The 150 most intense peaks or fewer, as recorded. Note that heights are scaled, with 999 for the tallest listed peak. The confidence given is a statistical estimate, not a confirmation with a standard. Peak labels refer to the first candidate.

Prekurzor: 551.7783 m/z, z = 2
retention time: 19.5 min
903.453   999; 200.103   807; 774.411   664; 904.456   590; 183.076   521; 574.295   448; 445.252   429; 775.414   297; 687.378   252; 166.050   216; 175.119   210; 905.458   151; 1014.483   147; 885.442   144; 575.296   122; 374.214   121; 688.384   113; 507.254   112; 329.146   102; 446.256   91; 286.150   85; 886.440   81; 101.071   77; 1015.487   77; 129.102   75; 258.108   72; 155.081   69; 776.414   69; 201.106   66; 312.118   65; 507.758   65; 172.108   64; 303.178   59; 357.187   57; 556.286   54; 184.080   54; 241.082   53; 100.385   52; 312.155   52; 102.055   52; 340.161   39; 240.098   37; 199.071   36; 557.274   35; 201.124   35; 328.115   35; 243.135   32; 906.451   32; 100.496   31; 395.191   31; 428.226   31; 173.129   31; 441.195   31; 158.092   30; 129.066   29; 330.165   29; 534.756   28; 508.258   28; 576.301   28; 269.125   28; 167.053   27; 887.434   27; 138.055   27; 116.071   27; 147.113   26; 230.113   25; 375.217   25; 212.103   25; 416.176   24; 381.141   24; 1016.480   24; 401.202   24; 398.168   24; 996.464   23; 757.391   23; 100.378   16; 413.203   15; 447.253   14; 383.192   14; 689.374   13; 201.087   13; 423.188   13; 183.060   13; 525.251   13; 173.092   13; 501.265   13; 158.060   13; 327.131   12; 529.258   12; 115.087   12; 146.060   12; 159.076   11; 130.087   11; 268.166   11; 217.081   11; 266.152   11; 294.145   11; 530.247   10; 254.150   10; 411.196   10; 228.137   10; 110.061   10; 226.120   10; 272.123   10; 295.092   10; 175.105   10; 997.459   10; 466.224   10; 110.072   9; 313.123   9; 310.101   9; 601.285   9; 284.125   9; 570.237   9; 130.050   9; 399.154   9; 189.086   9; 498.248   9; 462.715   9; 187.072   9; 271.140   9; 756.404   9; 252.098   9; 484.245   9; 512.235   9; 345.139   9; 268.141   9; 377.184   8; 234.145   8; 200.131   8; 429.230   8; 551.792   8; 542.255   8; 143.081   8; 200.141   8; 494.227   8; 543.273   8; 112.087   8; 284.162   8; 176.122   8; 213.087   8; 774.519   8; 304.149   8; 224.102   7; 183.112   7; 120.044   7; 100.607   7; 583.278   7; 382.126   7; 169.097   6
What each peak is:
ion	m/z
y1+	175.119
y2+	303.178
y3+	374.214
y4+	445.252
y5+	574.295
y6+	687.378
y7+	774.411
y8+	903.453
b2+	200.103
b3+	329.146
b4+	416.176
b5+	529.258
y1-NH3+	158.092
y2-NH3+	286.150
y3-NH3+	357.187
y4-NH3+	428.226
y5-H2O+	556.286
y5-NH3+	557.274
y7-H2O+	756.404
y7-NH3+	757.391
y8-H2O+	885.442
y9-NH3+	1014.483
y9-H2O++	507.254
b2-NH3+	183.076
b3-NH3+	312.118
b4-H2O+	398.168
b4-NH3+	399.154
b5-NH3+	512.235
a2+	172.108
a5+	501.265
int AA-CO	115.087
int AA	143.081
int EA-CO	173.092
int SL-CO	173.129
int SL-H2O	183.112
int ES-CO	189.086
int ES-H2O	199.071
int EA	201.087
int SL	201.124
int ES	217.081
int QE-CO	230.113
int QE-H2O	240.098
int LE	243.135
int QE	258.108
int AAQ	271.140
int EAA	272.123
int ESL-H2O	312.155
int QES-H2O	327.131
int ESL	330.165
int QES	345.139
int SLEA	401.202
imm Q	101.071
imm E	102.055
imm R-NH3	112.087
y1+ iso1	176.122
b2-NH3+ iso1	184.080
b3-NH3+ iso1	313.123
y3+ iso1	375.217
y4-NH3+ iso1	429.230
y4+ iso1	446.256
y9-H2O++ iso1	507.758
y9-H2O++ iso2	508.258
y5+ iso1	575.296
y5+ iso2	576.301
y6+ iso1	688.384
y7+ iso1	775.414
y7+ iso2	776.414
y8-H2O+ iso1	886.440
y8+ iso1	904.456
y8+ iso2	905.458
y9-NH3+ iso1	1015.487
Proposed sequence: AQESLEAAQR
Match confidence: 99%
Runners-up: nothing close
Formula: C44H75N15O18
Calculated monoisotopic mass: 1101.5415 Da
Explained intensity: 83%
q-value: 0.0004
Source protein: Uncharacterized protein (D9Q98_003009, A0A9D4TVT0)
Position in protein: 18-27
Protein's organism: Chlorella vulgaris
Order not fixed by the main ion series: A1-Q2

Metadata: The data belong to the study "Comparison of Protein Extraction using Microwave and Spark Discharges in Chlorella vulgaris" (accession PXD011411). Sample origin: Chlorella vulgaris. Sample conditions: material: whole cells; treatment: spark discharge; extract: pellet; time: directly processed. Proteins were subjected to digestion with trypsin. The spectra come from Q Exactive, and fragmentation was by HCD.